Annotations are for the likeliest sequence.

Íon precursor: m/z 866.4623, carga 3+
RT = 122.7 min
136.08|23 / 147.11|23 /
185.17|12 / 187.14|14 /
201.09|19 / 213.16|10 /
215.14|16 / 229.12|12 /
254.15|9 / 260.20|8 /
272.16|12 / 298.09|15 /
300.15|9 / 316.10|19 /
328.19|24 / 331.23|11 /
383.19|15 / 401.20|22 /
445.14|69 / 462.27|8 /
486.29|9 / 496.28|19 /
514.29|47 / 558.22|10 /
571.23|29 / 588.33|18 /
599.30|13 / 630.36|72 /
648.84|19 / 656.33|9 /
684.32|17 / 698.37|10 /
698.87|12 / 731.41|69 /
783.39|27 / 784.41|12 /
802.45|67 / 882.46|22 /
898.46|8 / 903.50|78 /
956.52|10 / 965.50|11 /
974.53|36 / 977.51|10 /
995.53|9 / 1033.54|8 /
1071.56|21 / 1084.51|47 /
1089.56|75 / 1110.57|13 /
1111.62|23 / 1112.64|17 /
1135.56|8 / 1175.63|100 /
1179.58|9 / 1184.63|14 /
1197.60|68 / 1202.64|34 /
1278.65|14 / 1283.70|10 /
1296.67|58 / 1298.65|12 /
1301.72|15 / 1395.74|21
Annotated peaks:
- y1, 147.11
- y2, 260.20
- y3, 331.23
- y4, 462.27
- y6, 630.36
- y7, 731.41
- y8, 802.45
- y9, 903.50
- y10, 974.53
- y11, 1089.56
- y12, 1202.64
- y13, 1301.72
- b3, 272.16
- b5, 514.29
- b9, 898.46
- b11, 1084.51
- b12, 1197.60
- b13, 1296.67
- b14, 1395.74
- y10-H2O, 956.52
- y11-H2O, 1071.56
- y12-H2O, 1184.63
- y13-H2O, 1283.70
- y21-H2O++, 1033.54
- b3-H2O, 254.15
- b5-H2O, 496.28
- b12-H2O, 1179.58
- b13-H2O, 1278.65
- a5, 486.29
- LV-CO internal, 185.17
- TL-CO internal, 187.14
- EA internal, 201.09
- LV internal, 213.16
- TL internal, 215.14
- DL internal, 229.12
- DLV internal, 328.19
- GTLE internal, 401.20
Peptide: IGTLEPGTEADLVVLDATATPAMALK
How sure: very likely
Mods: none
Theoretical neutral mass: 2596.3670 Da
Precursor mass error: -0.7 ppm
Residues the ladder does not order: I1-T3, L4-E5, P6-E9, A10-D11, P21-A22

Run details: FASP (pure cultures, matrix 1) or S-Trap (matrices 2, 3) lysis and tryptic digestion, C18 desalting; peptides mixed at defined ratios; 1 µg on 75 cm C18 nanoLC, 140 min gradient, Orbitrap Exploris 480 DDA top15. The proteins underwent trypsin digestion. MS2 spectra: HCD, acquired on Orbitrap Exploris 480.